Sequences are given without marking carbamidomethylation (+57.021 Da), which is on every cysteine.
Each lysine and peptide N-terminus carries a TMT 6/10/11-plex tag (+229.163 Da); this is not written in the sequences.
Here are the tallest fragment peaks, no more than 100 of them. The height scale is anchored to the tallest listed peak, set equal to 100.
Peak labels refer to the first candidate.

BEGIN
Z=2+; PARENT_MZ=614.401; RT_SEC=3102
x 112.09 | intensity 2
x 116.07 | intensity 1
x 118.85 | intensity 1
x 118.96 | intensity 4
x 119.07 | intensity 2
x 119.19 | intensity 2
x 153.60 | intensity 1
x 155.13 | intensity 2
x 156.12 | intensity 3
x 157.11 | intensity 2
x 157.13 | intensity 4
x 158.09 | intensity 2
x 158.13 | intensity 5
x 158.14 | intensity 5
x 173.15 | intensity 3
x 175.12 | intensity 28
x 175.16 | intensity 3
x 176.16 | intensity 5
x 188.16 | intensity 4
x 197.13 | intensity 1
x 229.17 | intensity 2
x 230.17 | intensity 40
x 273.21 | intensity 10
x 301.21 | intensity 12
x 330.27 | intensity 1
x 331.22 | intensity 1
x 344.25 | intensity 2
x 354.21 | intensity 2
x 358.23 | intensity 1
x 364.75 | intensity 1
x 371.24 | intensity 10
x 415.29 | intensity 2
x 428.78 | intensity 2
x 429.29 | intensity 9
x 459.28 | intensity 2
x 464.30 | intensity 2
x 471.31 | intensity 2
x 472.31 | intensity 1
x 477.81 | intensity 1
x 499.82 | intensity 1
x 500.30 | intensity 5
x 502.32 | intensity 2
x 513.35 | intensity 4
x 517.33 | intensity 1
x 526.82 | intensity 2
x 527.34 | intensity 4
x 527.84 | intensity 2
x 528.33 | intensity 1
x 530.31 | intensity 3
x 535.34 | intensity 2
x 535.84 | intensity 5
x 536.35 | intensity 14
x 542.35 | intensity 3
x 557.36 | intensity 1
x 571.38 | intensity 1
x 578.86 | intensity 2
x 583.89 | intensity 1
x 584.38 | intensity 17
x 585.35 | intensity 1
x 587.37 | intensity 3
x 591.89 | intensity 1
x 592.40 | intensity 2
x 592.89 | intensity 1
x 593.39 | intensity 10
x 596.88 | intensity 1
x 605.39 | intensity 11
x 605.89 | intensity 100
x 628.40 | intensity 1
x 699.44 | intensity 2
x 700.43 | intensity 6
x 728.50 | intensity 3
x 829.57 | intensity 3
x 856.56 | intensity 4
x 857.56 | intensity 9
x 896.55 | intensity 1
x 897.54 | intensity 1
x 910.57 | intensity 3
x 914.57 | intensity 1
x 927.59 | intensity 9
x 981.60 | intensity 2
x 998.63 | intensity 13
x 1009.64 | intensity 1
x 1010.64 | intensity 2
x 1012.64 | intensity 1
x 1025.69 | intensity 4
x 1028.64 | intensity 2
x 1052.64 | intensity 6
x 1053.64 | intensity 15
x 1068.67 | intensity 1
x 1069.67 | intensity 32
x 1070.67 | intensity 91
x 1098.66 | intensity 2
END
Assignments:
| m/z | ion |
|---|---|
| 112.09 | R-NH3 immonium |
| 157.11 | y1-H2O |
| 158.09 | y1-NH3 |
| 175.12 | y1 |
| 230.17 | intact tag |
| 273.21 | a1 |
| 301.21 | b1 |
| 344.25 | a2 |
| 354.21 | y3-NH3 |
| 364.75 | y4++ |
| 371.24 | y3 |
| 428.78 | y5++ |
| 429.29 | b4++ |
| 464.30 | y6++ |
| 472.31 | a3 |
| 477.81 | b5++ |
| 500.30 | b3 |
| 527.34 | b6++ |
| 527.84 | b6++ iso1 |
| 528.33 | b6++ iso2 |
| 557.36 | internal-AQK |
| 605.39 | precursor-H2O++ |
| 605.89 | precursor-NH3++ |
| 728.50 | y4 |
| 829.57 | a4 |
| 856.56 | y5 |
| 857.56 | b4 |
| 910.57 | y6-NH3 |
| 927.59 | y6 |
Best candidate: AAQKPVR
Chance of being right: 99%
Not ruled out: none in contention
Mods: only the fixed ones | Calculated mass: 1226.7865 Da | Backbone bonds with an ion: 6 of 6 | Protein match: Large ribosomal subunit protein uL24 (rplX, Q31L18) | Residues: 2-8 | Order not fixed by the main ion series: none

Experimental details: Species sampled: Synechococcus elongatus PCC 7942 = FACHB-805. Sample conditions: strain: PCC 7942; time: dusk; extract: insoluble pellet fraction. The peptides result from digestion with trypsin. Which instrument and fragmentation? Orbitrap Fusion Lumos and HCD.